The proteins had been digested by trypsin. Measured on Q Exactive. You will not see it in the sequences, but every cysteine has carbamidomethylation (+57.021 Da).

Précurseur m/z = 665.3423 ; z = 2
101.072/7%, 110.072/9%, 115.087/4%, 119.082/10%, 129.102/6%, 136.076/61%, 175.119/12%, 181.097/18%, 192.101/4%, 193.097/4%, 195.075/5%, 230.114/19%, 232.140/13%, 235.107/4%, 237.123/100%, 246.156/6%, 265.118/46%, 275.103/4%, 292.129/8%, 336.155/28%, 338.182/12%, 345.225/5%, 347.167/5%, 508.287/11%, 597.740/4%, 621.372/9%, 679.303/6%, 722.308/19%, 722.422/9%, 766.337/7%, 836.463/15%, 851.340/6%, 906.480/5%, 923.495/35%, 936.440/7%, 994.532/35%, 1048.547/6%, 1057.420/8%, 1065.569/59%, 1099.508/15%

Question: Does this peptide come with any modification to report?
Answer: No, none.

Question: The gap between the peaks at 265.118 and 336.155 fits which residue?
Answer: Peak-to-peak difference 71.037; matches alanine (A), residue mass 71.037.

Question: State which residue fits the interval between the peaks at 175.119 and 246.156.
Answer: Observed difference: 71.037. Matching residue: alanine (A). Residue mass: 71.037.

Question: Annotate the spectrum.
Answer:
mz,ion
175.119,y1 +R
246.156,y2 +A
345.225,y3 +V
508.287,y4 +Y
621.372,y5 +I
722.422,y6 +T
836.463,y7 +N
923.495,y8 +S
994.532,y9 +A
1065.569,y10 +A
265.118,b2 +TY
336.155,b3 +A
1048.547,y10-17
237.123,a2
230.114,internal-AAS
235.107,internal-YA
136.076,imm(Y)

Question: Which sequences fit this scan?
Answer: TYAASNTIYVAR, near certain, 99%

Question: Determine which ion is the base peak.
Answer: At m/z 237.123 the ion is a2, which denotes the first 2 residues (TY), charge 1+, minus CO.

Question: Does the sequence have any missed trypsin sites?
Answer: None were missed.

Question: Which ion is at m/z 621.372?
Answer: Peak at m/z 621.372, assigned y5: the last 5 residues (IYVAR), charge 1+.

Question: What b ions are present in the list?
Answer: b2 and b3.